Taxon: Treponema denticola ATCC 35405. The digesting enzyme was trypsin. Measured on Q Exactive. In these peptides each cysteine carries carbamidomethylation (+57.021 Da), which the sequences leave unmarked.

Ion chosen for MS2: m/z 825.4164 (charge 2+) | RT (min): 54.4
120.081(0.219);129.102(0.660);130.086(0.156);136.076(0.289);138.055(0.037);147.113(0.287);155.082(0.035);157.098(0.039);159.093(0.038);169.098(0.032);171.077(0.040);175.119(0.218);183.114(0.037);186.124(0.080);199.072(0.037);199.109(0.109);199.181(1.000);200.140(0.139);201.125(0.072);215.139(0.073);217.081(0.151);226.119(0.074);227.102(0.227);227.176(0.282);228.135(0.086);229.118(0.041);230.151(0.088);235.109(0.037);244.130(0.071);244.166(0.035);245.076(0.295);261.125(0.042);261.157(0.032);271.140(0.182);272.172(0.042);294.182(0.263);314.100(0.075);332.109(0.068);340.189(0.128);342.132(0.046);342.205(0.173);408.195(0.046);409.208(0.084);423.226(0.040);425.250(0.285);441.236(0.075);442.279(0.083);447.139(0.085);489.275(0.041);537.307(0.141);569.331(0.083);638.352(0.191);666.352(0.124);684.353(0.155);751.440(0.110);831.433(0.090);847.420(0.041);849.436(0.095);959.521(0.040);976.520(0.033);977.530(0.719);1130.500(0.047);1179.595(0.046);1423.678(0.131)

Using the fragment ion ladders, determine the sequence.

The precursor appears at m/z 825.4164 with charge 2+; its neutral mass is 1648.818 Da.

y series, C-terminal end first, starting from the mass of water plus a proton (19.018):
y1 147.113: +128.095 = K
y2 294.182: +147.069 = F
y3 409.208: +115.026 = D
y4 537.307: +128.099 = K
y5 638.352: +101.045 = T
y6 751.440: +113.088 = L/I
y8 977.530: +226.090 = a gap (could be E + P, in either order)
y10 1179.595: +202.065 = a gap (could be A + M, or D + S, in either order)
y12 1423.678: +244.083 = a gap (could be D + E, or M(+15.99) + P, in either order)
Between the last y ion and the whole peptide (MH+): 226.15 = a stretch that the mass alone does not identify

From the N-terminus, the b series, with one proton (1.007) as its origin:
b2 227.176: +226.169 = a gap consistent with L/I + L/I
b3 342.205: +115.029 = D

Joining the ladders at b 342.205 and y 1179.595: 129.03 = E

Sequence with mass gaps: <gap 226.169>DE<gap 202.065><gap 226.090>LTKDFK. L = Leu or Ile.

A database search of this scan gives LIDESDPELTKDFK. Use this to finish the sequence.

226.169: LI, 226.168 by calculation
202.065: SD, 202.059 by calculation
226.090: PE, 226.095 by calculation
The whole peptide comes to 1648.820 Da, against 1648.818 measured.

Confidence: 99%
Assignments: 120.081 = imm(F); 129.102 = y1-H2O; 130.086 = y1-NH3; 147.113 = y1; 199.072 = int(ES-H2O); 199.109 = int(PE-CO); 199.181 = a2; 201.125 = int(ID-CO); 215.139 = int(LT); 217.081 = int(ES); 227.102 = int(PE); 227.176 = b2; 229.118 = int(ID); 230.151 = int(TK); 244.130 = int(KD); 245.076 = int(DE); 294.182 = y2; 314.100 = int(DES-H2O); 332.109 = int(DES); 340.189 = int(PEL); 342.132 = int(DPE); 342.205 = b3; 409.208 = y3; 441.236 = int(PELT); 447.139 = int(DESD); 489.275 = y8(2+); 537.307 = y4; 569.331 = int(PELTK); 638.352 = y5; 751.440 = y6; 959.521 = y8-H2O; 977.530 = y8; 1179.595 = y10; 1423.678 = y12